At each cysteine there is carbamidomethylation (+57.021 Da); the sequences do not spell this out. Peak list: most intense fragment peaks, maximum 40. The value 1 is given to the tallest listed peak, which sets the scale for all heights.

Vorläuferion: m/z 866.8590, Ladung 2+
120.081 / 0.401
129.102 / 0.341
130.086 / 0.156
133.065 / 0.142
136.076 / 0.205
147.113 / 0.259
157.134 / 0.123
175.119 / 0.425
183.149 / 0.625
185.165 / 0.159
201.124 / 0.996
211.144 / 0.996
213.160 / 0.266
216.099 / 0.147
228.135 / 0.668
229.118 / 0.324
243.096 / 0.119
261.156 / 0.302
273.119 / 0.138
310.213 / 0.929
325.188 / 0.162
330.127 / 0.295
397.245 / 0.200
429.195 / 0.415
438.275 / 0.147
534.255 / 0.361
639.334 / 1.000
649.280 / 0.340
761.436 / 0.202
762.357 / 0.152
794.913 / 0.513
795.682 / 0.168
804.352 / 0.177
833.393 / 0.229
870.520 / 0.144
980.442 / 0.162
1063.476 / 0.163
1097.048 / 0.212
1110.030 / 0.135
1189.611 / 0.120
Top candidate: DIDDFM[Oxidation]M[Oxidation]ALDGSENK
Estimated probability: 99%
Formula: C70H109N17O30S2
Monoisotopic mass: 1731.6968 Da
Precursor error: +3.9 ppm
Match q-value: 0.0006
Protein: Enolase (enol-1, Q27527)
Location: 89-103
Residues whose order the peaks leave open: D1-I2, D3-M6, G11-E13
Fragment matches:
- a(2), 201.12
- imm. F, 120.08
- y(5), 534.26
- y(1)-H2O, 129.10
- y(6), 649.28
- b(2), 229.12
- y(2), 261.16
- y(1), 147.11
- y(8), 833.39
- y(10)-CH4SO, 1063.48
- y(9), 980.44
- y(1)-NH3, 130.09
- y(7), 762.36

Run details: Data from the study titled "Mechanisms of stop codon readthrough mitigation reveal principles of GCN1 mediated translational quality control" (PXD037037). The study covers Caenorhabditis elegans and Homo sapiens. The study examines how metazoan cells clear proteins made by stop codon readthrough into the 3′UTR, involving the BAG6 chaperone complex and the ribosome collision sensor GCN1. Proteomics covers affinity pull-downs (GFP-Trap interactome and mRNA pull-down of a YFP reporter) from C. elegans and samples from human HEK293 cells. Proteolysis was carried out with trypsin. MS instrument: Q Exactive HF | fragmentation: HCD.